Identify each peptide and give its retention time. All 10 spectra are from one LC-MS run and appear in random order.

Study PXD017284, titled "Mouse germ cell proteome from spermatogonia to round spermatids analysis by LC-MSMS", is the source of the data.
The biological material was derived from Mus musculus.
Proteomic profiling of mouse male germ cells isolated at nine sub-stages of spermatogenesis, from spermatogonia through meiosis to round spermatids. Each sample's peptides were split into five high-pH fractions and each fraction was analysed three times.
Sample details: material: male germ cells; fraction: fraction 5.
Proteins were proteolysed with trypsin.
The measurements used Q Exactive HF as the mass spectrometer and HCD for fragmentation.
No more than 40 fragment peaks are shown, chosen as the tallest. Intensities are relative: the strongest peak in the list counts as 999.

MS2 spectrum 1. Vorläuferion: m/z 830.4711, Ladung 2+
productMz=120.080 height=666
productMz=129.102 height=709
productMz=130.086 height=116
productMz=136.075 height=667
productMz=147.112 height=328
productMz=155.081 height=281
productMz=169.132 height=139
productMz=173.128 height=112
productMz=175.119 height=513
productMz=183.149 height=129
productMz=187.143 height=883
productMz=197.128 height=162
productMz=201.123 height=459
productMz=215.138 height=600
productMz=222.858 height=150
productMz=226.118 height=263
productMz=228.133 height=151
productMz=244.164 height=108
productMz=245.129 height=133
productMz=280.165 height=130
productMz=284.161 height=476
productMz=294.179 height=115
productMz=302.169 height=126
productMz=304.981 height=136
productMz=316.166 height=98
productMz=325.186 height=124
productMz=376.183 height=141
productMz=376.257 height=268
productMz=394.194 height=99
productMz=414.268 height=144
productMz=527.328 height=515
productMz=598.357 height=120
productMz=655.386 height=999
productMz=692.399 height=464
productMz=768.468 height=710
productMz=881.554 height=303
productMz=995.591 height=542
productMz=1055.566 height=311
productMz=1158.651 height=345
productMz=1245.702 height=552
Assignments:
136.075	immonium Y
173.128	int. LS-CO
175.119	y1
187.143	a2
197.128	b2-H2O
201.123	int. LS
215.138	b2
226.118	int. GAP
228.133	int. NL
284.161	b3-H2O
302.169	b3
527.328	y5
598.357	y6
655.386	y7
768.468	y8
881.554	y9
995.591	y10
1158.651	y11
1245.702	y12
Peptide call: TLSLSYNLLGAPALAR
Estimated probability: 0.99
Retention time: 79.2 min

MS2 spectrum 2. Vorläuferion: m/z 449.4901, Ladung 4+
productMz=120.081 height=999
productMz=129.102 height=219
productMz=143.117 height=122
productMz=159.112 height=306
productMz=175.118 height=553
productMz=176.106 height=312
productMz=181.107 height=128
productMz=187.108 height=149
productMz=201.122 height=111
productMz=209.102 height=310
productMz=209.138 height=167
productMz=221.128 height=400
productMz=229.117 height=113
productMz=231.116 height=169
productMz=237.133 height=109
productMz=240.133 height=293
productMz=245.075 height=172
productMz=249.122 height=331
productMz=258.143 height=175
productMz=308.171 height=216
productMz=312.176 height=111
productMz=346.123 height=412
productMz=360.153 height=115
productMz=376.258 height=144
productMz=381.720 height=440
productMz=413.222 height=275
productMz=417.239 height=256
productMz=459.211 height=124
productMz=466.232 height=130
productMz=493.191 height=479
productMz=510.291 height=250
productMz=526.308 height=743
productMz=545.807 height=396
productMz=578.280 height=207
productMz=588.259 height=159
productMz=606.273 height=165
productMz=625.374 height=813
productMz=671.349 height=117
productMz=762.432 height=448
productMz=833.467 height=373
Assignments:
120.081	immonium F
159.112	int. SV-CO
175.118	y1
176.106	y4^3
181.107	int. AH-CO
187.108	int. SV
201.122	int. DL-CO
209.102	int. AH
209.138	int. HV-CO
221.128	a2
229.117	int. DL
231.116	b2-H2O
237.133	int. HV
240.133	int. VAS-H2O
245.075	int. ED
249.122	b2
258.143	int. VAS
308.171	int. VAH
312.176	y2
346.123	int. TED
360.153	b3-H2O
381.720	y6^2
413.222	y3
417.239	y7^2
493.191	b4
510.291	y9^2
526.308	y4
545.807	y10^2
578.280	a5
588.259	b5-H2O
606.273	b5
625.374	y5
762.432	y6
833.467	y7
Peptide call: FTEDLVASVAHVLTHR
Estimated probability: 0.99
Retention time: 79.4 min

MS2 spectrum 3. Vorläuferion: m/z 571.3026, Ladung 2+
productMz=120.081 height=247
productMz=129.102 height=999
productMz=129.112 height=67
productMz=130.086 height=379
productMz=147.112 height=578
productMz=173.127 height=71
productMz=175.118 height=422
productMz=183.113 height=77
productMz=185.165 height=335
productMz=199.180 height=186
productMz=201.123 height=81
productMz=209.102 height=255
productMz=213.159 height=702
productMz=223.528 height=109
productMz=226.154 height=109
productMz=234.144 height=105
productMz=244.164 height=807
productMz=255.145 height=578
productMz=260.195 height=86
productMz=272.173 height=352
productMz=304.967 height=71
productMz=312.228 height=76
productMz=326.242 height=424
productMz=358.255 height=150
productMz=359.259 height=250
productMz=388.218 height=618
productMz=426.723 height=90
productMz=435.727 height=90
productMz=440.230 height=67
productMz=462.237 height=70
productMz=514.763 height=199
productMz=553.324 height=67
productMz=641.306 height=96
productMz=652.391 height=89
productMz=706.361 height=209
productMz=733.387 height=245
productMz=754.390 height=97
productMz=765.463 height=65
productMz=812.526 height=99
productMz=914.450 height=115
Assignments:
129.102	y1-H2O
130.086	y1-NH3
147.112	y1
173.127	a2
183.113	b2-H2O
201.123	b2
234.144	y2
244.164	a3
388.218	y4
426.723	y8-H2O^2
435.727	y8^2
462.237	y9-H2O^2
514.763	y10^2
641.306	b6
733.387	y7
754.390	b7
Peptide call: LSAHTMLPGSK
Estimated probability: 0.99
Retention time: 29.9 min

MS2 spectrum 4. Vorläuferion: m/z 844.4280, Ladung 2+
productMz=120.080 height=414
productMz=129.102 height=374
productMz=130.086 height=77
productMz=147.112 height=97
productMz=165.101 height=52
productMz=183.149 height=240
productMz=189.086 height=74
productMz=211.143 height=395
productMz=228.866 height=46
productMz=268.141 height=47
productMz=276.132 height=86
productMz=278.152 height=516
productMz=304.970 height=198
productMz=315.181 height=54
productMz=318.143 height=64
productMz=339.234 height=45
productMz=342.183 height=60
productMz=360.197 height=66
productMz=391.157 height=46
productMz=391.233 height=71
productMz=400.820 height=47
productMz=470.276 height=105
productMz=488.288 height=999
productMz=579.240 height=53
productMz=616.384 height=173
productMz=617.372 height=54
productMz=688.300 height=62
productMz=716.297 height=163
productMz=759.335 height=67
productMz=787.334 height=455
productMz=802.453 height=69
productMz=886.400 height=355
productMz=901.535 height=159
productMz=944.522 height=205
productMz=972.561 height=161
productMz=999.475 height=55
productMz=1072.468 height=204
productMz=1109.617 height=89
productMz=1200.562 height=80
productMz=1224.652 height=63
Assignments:
120.080	immonium F
129.102	y1-H2O
130.086	y1-NH3
147.112	y1
183.149	int. PL-CO
189.086	b2
211.143	int. PL
276.132	int. FQ
278.152	y2
315.181	int. WK
318.143	b3-H2O
342.183	int. PLM
391.157	int. FQD
391.233	y3
470.276	y4-H2O
488.288	y4
579.240	b5
616.384	y5
688.300	a6
716.297	b6
759.335	a7
787.334	b7
802.453	y6
886.400	b8
901.535	y7
972.561	y8
1072.468	b9
1109.617	y9
1200.562	b10
1224.652	y10
Peptide call: TSFQDHAVWKPLMK
Estimated probability: 0.99
Retention time: 51.7 min

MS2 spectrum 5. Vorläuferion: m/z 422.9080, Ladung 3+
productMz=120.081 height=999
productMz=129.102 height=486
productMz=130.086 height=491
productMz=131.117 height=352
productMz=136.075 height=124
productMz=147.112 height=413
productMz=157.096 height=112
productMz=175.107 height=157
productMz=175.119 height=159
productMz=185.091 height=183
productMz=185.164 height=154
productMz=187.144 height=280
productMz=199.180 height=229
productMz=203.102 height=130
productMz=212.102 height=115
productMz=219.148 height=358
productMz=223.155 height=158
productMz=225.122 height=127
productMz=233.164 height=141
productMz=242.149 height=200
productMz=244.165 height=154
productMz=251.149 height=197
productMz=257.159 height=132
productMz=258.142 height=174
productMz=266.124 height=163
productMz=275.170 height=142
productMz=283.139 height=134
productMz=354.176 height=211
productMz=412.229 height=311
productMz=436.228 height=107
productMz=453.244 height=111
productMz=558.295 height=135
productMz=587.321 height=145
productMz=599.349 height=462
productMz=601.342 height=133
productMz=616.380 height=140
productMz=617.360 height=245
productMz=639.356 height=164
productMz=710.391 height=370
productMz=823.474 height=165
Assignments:
129.102	y1-H2O
130.086	y1-NH3
147.112	y1
225.122	b2-NH3
242.149	b2
257.159	y2-H2O
258.142	y2-NH3
275.170	y2
412.229	y3
436.228	int. ANLH
639.356	y5
710.391	y6
823.474	y7
Peptide call: LQTTLANLHQK
Estimated probability: 0.99
Retention time: 30.1 min

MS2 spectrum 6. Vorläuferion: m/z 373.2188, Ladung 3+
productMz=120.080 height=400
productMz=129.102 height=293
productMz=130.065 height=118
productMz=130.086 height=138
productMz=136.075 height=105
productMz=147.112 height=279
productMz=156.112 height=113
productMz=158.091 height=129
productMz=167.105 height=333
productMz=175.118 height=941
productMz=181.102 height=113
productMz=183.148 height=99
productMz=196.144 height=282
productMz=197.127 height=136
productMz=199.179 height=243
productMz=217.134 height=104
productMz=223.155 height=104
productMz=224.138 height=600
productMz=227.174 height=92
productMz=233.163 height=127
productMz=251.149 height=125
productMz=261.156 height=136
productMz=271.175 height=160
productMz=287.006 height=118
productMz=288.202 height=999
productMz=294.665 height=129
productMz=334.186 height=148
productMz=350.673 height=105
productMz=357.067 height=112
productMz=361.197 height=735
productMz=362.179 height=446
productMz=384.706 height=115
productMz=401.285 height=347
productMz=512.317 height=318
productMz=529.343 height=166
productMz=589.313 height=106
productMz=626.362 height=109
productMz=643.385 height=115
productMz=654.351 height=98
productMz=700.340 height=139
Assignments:
158.091	y1-NH3
175.118	y1
197.127	a2
199.179	int. LI-CO
223.155	int. LH-CO
227.174	int. LI
251.149	int. LH
271.175	y2-NH3
288.202	y2
334.186	a3
350.673	b6-NH3^2
362.179	b3
401.285	y3
512.317	y4-NH3
529.343	y4
626.362	y5-NH3
643.385	y5
700.340	b6-NH3
Peptide call: (pyro)-QLHLNQLIR
Estimated probability: 0.99
Retention time: 49.1 min

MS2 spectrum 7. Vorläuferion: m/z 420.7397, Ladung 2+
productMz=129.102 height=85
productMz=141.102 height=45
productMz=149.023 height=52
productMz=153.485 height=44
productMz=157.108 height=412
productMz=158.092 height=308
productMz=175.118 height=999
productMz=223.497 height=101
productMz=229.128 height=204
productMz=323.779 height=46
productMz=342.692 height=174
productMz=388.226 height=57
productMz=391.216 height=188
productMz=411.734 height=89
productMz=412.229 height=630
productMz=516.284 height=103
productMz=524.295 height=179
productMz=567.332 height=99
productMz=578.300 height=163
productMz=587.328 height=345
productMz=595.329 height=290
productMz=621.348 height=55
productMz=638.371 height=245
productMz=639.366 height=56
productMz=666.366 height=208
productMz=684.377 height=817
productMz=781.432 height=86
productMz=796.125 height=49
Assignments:
157.108	y1-H2O
158.092	y1-NH3
175.118	y1
229.128	y2-NH3
342.692	y8^2
388.226	y4
411.734	precursor-H2O^2
412.229	precursor-NH3^2
516.284	y6
524.295	b6
567.332	a7
578.300	b7-NH3
587.328	y7
595.329	b7
638.371	a8
666.366	b8
684.377	y8
Peptide call: RPAGAAAAR
Estimated probability: 0.99
Retention time: 11.4 min

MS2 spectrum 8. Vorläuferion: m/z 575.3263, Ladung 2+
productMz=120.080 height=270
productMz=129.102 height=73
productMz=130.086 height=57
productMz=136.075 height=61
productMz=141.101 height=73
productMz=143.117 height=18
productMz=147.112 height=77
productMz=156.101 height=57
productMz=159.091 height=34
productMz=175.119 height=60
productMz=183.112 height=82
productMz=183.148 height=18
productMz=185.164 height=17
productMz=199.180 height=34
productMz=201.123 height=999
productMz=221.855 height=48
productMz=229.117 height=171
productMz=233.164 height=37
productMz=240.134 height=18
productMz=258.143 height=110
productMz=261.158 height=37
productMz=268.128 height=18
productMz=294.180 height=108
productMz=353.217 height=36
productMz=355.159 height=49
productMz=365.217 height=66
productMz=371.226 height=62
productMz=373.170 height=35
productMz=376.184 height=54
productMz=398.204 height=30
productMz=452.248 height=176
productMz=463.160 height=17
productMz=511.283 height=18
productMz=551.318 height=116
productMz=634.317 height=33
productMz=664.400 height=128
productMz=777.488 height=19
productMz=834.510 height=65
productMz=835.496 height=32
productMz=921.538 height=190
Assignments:
120.080	immonium F
129.102	y1-H2O
130.086	y1-NH3
147.112	y1
201.123	a2
229.117	b2
240.134	int. LSG-H2O
258.143	int. LSG
294.180	y2
355.159	b4-H2O
365.217	y3
371.226	int. LSGL
373.170	b4
452.248	y4
551.318	y5
664.400	y6
777.488	y7
834.510	y8
921.538	y9
Peptide call: DLSGLLVSAFK
Estimated probability: 0.99
Retention time: 83.4 min

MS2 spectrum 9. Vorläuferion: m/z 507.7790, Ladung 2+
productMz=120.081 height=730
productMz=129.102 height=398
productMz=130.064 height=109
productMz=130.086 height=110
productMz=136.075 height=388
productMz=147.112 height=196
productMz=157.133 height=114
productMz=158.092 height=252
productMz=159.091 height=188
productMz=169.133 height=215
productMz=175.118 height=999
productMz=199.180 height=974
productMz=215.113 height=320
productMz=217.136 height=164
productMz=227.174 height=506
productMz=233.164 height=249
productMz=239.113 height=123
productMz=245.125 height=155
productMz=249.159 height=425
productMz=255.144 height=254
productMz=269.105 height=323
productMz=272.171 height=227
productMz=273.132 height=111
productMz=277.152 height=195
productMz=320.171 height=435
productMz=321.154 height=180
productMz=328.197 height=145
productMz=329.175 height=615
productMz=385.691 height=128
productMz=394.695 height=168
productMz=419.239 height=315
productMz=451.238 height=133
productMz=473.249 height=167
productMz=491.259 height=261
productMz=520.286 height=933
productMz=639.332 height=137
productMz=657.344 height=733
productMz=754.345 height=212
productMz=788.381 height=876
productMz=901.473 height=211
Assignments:
120.081	immonium F
158.092	y1-NH3
175.118	y1
199.180	a2
227.174	b2
239.113	int. HT
255.144	y2-NH3
269.105	int. MH
272.171	y2
320.171	y5-H2O^2
329.175	y5^2
385.691	y6-H2O^2
394.695	y6^2
419.239	y3
451.238	y7^2
520.286	y4
639.332	y5-H2O
657.344	y5
788.381	y6
901.473	y7
Peptide call: ILMHTFPR
Estimated probability: 0.99
Retention time: 38.3 min

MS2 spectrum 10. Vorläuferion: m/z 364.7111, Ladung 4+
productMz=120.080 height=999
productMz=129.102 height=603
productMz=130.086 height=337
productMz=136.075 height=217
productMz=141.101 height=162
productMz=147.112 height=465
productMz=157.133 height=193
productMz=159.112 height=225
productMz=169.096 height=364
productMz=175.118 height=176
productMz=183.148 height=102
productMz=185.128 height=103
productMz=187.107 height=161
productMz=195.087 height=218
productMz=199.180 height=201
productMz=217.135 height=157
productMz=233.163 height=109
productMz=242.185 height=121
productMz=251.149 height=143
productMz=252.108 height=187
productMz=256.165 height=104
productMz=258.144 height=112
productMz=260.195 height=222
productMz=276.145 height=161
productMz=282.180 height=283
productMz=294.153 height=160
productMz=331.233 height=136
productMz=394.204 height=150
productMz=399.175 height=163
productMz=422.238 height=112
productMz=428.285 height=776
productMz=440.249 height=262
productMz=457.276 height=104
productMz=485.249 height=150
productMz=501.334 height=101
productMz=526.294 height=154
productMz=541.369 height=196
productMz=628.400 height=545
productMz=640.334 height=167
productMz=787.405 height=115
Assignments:
120.080	immonium F
129.102	y1-H2O
130.086	y1-NH3
147.112	y1
242.185	b2
258.144	y2-H2O
394.204	y6^2
399.175	int. FNH
440.249	b4-NH3
457.276	b4
526.294	y4
640.334	y5
787.405	y6
Peptide call: KLTNVLFNHLEK
Estimated probability: 0.99
Retention time: 48.7 min